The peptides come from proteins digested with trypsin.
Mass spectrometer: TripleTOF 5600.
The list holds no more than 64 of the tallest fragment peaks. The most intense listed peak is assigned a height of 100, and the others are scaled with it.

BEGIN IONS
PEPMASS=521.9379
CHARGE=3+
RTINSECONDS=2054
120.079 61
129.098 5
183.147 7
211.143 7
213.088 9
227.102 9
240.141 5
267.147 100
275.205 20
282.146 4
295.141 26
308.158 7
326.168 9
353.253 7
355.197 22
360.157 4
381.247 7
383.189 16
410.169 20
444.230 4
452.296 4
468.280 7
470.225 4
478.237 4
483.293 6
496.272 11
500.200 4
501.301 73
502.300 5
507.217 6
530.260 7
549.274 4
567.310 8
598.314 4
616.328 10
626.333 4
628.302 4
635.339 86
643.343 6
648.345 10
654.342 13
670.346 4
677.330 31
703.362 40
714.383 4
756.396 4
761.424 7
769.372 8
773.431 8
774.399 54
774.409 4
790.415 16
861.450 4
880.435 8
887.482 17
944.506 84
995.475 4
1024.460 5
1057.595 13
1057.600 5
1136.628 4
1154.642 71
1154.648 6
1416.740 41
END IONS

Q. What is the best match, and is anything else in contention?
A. FFDPLGLASDPEKK (prob. 99%)

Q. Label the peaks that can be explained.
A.
120.079 immonium F
183.147 int(PL-28)
211.143 int(PL)
213.088 int(DP)
227.102 int(PE)
267.147 a_2
275.205 y_2
295.141 b_2
326.168 int(DPL)
355.197 int(PEK)
360.157 int(FDP)
381.247 int(PLGL)
383.189 int(DPLG)
410.169 b_3
470.225 int(DPEK)
483.293 y_4-18
501.301 y_4
502.300 y_4 iso1
507.217 b_4
598.314 y_5-18
616.328 y_5
626.333 y_12-18(2+)
635.339 y_12(2+)
677.330 b_6
703.362 y_6
756.396 y_7-18
774.399 y_7
790.415 b_7
861.450 b_8
887.482 y_8
944.506 y_9
1057.595 y_10
1136.628 y_11-18
1154.642 y_11
1416.740 y_13

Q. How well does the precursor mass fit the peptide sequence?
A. The mass error is -4.0 ppm, as the calculated m/z is 521.9400.

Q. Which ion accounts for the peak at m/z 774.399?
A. For m/z 774.399, the assignment is y_7: the last 7 residues (ASDPEKK), charge 1+.

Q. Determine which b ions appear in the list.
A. b2, b3, b4, b6, b7 and b8.

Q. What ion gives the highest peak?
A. Peak m/z 267.147 -> a_2: the first 2 residues (FF), charge 1+, minus CO.